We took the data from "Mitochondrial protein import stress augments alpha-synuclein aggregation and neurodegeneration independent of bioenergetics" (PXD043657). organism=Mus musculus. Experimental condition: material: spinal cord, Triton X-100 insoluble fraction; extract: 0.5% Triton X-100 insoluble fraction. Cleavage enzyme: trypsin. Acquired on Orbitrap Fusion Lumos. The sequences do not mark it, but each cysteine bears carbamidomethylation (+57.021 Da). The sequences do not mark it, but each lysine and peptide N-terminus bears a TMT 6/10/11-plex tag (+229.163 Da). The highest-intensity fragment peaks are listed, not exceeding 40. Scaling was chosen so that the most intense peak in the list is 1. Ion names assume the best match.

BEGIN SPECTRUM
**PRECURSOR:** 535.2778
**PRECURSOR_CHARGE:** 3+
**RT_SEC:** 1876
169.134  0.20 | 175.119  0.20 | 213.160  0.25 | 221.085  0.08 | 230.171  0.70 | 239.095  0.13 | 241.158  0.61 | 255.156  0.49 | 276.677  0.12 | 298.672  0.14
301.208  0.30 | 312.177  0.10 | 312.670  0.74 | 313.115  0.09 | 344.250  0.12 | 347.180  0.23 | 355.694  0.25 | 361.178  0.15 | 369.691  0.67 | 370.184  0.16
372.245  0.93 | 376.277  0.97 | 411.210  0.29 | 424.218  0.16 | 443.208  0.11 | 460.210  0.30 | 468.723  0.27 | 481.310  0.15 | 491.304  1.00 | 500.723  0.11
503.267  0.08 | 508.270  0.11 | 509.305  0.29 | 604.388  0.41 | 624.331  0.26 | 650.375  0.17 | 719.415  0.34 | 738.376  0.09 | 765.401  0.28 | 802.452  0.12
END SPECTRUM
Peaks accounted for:
376.277 → y1 +K
491.304 → y2 +D
604.388 → y3 +I
719.415 → y4 +D
301.208 → b1 +A
372.245 → b2 +A
509.305 → b3 +H
255.156 → b3²⁺
624.331 → b4 +D
312.670 → b4²⁺
738.376 → b5 +N
369.691 → b5²⁺
443.208 → b6²⁺ +M(ox)
500.723 → b7²⁺ +D
802.452 → y5-CH4SO
361.178 → b5-NH3²⁺
344.250 → a2
481.310 → a3
230.171 → whole tag
Match: AAHDNM(ox)DIDK (firm)
Mods: oxidation on M6
Explained intensity: 65%
Source protein: Charged multivesicular body protein 4b (Chmp4b, Q9D8B3)
Protein positions: 118-127
Measured neutral mass: 1602.812 Da